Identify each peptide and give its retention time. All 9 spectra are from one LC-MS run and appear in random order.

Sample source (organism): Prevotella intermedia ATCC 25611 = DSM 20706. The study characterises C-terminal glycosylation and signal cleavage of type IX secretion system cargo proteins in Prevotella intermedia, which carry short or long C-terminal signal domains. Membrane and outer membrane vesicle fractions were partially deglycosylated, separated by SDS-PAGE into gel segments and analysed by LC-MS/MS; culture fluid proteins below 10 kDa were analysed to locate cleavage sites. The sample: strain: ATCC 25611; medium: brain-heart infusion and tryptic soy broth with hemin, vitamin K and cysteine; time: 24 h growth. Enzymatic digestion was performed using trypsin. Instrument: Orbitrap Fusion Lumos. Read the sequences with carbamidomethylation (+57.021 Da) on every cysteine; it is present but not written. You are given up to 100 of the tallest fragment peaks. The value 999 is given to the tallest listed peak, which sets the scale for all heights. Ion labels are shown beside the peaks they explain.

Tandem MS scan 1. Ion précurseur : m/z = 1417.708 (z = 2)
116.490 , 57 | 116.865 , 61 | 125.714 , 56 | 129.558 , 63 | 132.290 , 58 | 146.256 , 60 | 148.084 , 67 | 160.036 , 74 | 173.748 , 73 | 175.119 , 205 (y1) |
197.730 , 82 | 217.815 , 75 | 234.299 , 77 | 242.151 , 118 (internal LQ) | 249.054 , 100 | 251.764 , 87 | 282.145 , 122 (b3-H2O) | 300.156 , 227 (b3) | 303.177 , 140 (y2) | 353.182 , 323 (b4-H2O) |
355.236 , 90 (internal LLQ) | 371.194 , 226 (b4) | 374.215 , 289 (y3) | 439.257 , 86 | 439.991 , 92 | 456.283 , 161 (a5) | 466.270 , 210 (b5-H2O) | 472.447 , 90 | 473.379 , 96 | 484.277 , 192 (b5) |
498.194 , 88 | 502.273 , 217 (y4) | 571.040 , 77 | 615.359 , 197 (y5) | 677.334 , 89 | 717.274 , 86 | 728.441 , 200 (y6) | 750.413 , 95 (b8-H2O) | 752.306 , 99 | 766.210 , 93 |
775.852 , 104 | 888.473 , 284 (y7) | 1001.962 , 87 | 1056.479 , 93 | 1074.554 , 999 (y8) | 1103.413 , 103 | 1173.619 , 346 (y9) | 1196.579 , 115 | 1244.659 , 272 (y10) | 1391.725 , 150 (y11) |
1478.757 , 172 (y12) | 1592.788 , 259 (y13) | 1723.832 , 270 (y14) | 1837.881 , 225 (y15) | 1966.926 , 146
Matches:
- EGLALLNGTQNMNSFAVWCLLQAQR, probability 0.99
Eluted at 61.0 min

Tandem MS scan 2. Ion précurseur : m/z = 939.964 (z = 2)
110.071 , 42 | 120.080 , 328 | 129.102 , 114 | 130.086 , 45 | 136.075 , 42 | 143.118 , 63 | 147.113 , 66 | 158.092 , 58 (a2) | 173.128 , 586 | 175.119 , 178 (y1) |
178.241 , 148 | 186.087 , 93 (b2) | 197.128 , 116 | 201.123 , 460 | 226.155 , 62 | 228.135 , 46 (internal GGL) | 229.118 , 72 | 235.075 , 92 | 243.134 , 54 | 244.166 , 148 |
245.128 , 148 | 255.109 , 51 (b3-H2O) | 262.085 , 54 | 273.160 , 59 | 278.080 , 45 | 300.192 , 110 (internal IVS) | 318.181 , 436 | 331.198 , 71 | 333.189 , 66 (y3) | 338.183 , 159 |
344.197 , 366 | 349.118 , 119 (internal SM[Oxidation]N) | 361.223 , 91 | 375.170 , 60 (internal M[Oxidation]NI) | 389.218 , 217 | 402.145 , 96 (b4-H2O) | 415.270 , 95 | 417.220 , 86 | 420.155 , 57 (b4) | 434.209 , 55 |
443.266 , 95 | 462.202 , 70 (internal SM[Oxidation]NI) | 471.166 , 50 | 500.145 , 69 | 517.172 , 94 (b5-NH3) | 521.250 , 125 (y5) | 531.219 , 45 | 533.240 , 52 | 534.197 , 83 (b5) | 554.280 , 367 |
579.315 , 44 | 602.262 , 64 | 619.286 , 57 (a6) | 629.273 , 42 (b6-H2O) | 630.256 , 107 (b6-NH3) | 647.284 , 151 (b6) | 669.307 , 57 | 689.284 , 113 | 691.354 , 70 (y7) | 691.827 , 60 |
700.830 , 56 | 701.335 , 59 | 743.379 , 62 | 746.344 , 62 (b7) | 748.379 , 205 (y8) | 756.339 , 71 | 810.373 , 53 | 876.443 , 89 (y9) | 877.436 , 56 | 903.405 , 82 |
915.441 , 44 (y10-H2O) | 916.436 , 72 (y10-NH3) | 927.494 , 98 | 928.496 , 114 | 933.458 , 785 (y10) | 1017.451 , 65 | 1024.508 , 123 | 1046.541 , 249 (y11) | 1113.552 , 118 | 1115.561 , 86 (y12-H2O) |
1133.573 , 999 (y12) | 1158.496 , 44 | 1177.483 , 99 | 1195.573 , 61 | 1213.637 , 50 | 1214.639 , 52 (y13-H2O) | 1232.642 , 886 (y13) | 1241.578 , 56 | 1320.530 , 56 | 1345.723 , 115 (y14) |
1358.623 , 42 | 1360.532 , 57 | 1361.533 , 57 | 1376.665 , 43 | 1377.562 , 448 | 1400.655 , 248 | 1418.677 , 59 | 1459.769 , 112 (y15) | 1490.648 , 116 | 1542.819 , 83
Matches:
- NASM[Oxidation]NIVSIGQGGLGMGTR, probability 0.99
Eluted at 39.9 min

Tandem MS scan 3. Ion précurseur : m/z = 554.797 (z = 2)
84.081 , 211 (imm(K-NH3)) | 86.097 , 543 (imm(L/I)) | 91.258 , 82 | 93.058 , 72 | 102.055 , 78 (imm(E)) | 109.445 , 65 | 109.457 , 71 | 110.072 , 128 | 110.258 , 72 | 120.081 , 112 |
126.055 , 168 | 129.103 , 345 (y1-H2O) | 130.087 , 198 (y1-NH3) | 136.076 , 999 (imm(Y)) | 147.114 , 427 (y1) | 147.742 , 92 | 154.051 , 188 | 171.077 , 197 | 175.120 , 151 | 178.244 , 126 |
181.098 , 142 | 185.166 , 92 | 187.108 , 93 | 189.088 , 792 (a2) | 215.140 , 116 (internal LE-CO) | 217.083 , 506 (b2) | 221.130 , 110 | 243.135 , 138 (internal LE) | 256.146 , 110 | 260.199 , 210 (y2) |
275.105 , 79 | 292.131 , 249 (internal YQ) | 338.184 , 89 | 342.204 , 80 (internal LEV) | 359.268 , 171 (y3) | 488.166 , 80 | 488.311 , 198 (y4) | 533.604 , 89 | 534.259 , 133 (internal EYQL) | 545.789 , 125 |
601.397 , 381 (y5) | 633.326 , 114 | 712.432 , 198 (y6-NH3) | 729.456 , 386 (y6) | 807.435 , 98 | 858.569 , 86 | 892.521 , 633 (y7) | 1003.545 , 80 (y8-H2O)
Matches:
- SEYQLEVIK, probability 0.99
Eluted at 34.2 min

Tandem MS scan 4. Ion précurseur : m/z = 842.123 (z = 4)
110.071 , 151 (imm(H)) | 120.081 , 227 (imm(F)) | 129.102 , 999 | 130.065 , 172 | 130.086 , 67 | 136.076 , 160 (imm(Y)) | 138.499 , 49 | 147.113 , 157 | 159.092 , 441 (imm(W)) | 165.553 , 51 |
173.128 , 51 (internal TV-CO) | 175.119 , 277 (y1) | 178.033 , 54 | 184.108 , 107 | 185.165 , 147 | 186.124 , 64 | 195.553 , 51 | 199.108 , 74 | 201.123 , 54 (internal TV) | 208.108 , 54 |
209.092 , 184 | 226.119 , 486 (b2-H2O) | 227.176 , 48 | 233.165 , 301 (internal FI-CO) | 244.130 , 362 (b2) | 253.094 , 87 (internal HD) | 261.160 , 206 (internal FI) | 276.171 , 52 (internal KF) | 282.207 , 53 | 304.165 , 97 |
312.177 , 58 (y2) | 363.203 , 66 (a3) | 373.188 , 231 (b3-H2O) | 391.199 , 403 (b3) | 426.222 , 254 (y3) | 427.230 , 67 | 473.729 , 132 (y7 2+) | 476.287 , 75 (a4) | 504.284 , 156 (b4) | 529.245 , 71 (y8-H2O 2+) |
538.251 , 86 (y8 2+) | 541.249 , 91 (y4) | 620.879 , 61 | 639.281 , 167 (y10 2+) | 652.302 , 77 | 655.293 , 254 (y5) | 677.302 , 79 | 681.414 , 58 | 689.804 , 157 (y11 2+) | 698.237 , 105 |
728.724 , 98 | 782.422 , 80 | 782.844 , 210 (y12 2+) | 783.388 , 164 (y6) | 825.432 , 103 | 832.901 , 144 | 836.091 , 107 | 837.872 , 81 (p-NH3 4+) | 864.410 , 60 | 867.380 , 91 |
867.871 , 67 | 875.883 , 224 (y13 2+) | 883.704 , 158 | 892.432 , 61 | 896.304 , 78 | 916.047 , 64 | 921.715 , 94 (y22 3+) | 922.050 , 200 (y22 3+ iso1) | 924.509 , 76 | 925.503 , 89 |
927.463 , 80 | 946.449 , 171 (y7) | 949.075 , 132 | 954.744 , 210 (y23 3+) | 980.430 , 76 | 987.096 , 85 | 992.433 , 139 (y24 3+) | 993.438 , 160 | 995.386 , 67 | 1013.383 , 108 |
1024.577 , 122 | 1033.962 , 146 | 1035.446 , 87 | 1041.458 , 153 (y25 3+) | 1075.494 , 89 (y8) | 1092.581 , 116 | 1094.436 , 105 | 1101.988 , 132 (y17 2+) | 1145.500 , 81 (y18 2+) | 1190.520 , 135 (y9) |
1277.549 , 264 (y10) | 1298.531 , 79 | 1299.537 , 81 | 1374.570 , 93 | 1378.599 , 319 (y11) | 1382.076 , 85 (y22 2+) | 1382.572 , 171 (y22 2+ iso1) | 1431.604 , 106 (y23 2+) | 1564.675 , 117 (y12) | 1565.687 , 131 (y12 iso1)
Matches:
- DKFIVDDENSHDTVWWTSDEYKNDNHR, probability 0.99
Eluted at 35.0 min

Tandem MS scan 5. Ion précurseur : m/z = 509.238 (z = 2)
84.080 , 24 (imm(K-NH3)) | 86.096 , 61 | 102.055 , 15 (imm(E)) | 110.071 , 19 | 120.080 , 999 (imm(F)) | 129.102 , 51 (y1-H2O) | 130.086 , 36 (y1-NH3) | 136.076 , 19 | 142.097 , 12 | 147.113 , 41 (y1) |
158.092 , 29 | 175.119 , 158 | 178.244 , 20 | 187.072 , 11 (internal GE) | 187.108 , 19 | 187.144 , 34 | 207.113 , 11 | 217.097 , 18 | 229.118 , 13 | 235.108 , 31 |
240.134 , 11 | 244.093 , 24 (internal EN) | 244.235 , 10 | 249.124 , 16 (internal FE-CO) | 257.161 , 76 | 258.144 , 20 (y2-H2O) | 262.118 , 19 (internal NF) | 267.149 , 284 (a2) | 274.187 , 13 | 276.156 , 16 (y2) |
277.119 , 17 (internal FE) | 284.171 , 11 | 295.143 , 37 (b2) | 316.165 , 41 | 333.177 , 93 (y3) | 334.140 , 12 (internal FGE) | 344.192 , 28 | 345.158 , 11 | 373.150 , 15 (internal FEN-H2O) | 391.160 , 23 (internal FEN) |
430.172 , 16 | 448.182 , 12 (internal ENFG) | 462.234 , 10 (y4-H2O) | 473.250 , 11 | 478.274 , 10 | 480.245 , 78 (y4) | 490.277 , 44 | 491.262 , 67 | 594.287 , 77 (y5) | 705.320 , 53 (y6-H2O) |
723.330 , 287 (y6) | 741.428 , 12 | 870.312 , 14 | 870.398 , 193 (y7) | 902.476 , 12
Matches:
- FFENFGEK, probability 0.99
Eluted at 35.2 min

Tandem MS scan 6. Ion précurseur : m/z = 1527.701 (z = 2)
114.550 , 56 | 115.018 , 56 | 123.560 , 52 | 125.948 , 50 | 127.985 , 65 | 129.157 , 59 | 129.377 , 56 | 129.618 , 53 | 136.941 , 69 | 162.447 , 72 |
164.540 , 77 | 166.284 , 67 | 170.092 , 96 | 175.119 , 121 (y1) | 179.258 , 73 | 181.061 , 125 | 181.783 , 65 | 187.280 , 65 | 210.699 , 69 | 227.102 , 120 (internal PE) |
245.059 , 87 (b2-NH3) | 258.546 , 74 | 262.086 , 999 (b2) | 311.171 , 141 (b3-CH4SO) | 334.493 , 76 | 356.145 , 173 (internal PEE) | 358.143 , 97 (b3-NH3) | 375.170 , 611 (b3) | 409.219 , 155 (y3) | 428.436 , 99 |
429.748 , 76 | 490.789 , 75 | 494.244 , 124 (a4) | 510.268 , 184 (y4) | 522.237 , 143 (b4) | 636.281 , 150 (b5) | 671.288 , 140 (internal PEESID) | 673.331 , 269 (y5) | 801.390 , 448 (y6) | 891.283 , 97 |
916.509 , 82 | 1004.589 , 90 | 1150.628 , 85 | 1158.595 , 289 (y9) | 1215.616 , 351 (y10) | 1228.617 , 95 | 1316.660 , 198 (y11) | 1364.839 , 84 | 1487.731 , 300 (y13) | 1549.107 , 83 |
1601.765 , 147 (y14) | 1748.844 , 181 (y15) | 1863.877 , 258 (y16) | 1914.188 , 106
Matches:
- NM[Oxidation]LFNPEESIDFNGNTGPFIQYTYAR, probability 0.99
Eluted at 53.2 min

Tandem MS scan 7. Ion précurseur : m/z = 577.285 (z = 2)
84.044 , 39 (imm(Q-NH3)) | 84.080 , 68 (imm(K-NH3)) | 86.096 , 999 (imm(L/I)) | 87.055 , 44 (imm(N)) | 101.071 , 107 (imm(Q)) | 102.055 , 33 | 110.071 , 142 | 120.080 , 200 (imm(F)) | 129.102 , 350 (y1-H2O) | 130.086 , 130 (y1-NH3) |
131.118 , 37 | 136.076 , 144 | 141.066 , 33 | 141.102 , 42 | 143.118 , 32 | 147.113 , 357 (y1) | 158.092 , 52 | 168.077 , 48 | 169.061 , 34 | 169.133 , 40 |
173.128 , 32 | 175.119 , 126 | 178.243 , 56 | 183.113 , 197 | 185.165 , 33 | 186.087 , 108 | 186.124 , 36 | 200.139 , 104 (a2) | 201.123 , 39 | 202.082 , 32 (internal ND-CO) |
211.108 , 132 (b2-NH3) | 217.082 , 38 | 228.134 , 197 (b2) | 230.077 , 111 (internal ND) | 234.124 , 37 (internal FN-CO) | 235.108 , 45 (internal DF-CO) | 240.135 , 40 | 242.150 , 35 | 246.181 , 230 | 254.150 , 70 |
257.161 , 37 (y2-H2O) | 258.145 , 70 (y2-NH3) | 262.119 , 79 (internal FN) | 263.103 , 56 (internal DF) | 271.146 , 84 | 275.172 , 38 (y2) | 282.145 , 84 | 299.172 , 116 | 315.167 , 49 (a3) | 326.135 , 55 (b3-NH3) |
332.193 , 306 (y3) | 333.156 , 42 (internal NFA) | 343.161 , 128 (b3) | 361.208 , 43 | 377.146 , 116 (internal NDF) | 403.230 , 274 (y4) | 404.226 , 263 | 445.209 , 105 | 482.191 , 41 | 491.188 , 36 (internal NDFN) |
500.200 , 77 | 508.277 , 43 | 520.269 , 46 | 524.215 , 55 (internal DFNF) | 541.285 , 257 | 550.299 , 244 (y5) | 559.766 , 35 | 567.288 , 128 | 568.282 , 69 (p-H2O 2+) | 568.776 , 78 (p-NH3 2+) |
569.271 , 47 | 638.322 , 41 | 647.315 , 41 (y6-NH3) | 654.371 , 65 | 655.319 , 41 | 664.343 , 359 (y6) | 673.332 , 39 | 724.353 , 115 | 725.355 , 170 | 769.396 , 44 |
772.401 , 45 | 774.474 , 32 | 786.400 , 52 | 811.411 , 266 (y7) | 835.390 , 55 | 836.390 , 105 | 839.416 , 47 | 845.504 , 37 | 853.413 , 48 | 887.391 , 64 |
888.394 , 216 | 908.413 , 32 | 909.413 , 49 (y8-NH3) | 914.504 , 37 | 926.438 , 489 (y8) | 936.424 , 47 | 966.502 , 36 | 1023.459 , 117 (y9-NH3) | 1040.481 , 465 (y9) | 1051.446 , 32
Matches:
- INDFNFAGQK, probability 0.99
Likely also present: QGLQSEFDVK, charge 2, m/z 575.79; its peaks: b2 186.087, y2 246.181, b3 299.172, y3 361.208, y4 508.277, y6 724.353
Eluted at 32.4 min

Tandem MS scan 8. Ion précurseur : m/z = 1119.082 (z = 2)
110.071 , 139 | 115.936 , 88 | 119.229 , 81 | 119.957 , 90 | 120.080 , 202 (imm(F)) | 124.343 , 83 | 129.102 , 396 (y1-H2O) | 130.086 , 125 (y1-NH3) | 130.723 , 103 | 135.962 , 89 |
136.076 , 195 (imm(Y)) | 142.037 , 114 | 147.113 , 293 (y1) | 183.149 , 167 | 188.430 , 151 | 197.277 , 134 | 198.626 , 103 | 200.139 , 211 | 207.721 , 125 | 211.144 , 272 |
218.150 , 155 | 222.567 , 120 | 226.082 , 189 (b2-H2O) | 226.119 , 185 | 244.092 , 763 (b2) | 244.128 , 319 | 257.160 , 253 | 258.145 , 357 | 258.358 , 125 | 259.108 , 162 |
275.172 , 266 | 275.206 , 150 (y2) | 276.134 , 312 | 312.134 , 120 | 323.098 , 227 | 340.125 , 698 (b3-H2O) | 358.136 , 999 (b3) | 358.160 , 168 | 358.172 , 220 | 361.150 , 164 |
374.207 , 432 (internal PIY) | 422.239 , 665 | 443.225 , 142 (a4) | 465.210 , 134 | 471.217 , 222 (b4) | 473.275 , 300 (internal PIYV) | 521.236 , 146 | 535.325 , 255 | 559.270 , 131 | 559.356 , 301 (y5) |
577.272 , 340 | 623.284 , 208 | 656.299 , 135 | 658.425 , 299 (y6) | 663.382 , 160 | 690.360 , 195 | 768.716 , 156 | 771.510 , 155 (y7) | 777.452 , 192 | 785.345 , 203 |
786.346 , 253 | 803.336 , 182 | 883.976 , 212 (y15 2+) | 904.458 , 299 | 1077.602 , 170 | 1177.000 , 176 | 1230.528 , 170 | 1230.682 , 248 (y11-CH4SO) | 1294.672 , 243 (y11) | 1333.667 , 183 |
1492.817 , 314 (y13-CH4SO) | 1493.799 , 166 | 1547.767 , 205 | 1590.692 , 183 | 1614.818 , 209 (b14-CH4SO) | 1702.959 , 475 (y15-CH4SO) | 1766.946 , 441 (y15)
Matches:
- ENNLPIYVFNM[Oxidation]DIVGNLKK, probability 0.99
Likely also present: DKNYTYTGTDAIDEIIFQK, charge 2, m/z 1118.04; its peaks: b2 244.128, y2 275.172, b3 358.172, y3 422.239, b4 521.236, y4 535.325, y6 777.452, b6 785.345, b11 1230.528
Eluted at 48.2 min

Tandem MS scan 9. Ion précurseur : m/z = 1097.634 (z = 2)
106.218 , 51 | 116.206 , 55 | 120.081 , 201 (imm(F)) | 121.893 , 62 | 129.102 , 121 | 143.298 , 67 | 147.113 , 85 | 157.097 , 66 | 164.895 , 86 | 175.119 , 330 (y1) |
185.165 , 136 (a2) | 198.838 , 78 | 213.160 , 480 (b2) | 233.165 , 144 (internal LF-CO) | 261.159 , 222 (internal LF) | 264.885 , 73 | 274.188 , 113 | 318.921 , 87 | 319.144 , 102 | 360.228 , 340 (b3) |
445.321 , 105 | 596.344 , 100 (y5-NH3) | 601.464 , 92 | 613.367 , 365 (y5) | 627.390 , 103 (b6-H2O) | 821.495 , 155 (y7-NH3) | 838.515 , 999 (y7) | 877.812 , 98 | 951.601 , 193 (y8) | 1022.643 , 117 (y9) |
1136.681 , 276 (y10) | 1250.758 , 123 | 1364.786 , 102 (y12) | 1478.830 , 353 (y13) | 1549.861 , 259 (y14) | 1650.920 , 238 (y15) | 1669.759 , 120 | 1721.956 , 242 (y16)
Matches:
- VLFLATANDINAIPKPLLDR, probability 0.99
Eluted at 49.9 min